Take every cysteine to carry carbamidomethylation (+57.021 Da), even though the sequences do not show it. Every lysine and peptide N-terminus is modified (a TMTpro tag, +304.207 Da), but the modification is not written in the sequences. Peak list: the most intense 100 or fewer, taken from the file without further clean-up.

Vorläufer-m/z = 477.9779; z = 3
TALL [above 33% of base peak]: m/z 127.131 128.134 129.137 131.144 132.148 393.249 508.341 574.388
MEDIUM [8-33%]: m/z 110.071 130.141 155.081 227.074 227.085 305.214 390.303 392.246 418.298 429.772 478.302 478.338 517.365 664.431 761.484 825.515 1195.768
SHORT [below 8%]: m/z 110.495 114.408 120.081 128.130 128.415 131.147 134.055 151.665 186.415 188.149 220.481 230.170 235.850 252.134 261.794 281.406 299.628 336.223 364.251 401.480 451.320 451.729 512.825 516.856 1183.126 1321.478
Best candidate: LVGPPGVGK
Confidence: 99%
Error: +0.9 ppm; Bond coverage: 8 of 8; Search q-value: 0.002; Observed mass: 1430.912 Da
Explained peaks: 127.131 reporter ion, 128.130 reporter ion, 128.134 reporter ion, 129.137 reporter ion, 130.141 reporter ion, 131.144 reporter ion, 131.147 reporter ion, 132.148 reporter ion, 155.081 internal GP, 252.134 internal GPP, 305.214 tag ion, 390.303 a1+, 418.298 b1+, 429.772 y6++, 451.320 y1+, 508.341 y2+, 517.365 b2+, 574.388 b3+, 664.431 y4+, 761.484 y5+, 825.515 b6+

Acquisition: Proteins were proteolysed with trypsin. Instrument of acquisition: Orbitrap Exploris 480. The software merged each recognised isotope cluster into one peak at charge 1.